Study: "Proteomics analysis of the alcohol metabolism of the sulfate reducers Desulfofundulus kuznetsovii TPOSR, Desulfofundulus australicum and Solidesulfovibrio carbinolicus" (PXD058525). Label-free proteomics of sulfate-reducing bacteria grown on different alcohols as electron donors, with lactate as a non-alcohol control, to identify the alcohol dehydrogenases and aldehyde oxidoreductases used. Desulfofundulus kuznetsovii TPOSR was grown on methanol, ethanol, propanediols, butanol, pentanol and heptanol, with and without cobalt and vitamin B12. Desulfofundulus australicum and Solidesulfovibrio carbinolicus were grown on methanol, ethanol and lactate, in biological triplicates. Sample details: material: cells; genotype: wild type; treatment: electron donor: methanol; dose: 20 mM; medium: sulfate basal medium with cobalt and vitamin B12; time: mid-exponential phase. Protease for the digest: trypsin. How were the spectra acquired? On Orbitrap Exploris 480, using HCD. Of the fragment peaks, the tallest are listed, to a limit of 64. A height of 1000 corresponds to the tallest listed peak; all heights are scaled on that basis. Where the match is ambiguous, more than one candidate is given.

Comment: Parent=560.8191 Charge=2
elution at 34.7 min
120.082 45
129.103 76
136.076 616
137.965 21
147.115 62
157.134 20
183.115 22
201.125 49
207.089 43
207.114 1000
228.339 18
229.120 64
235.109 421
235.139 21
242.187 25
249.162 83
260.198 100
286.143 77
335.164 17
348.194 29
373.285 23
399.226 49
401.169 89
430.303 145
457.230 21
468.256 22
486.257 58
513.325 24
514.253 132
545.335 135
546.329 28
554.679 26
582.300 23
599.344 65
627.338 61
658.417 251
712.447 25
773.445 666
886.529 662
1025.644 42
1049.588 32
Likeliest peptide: AYLDIDGIIK
Assignment confidence: 0.99
Molecular formula: C52H85N11O16
Error: +5.4 ppm
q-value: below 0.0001
Precursor neutral mass: 1119.624 Da
Peak annotations: y1 (147.115), y2 (260.198), y3 (373.285), y4 (430.303), y5 (545.335), y6 (658.417), y7 (773.445), y8 (886.529), y9 (1049.588), b2 (235.109), b3 (348.194), y1-18 (129.103), y2-18 (242.187), a2 (207.114), int. LD-28 (201.125), int. LD (229.120), int. IDG (286.143), int. IDGI (399.226), int. DIDG (401.169), int. LDID (457.230), immonium Y (136.076)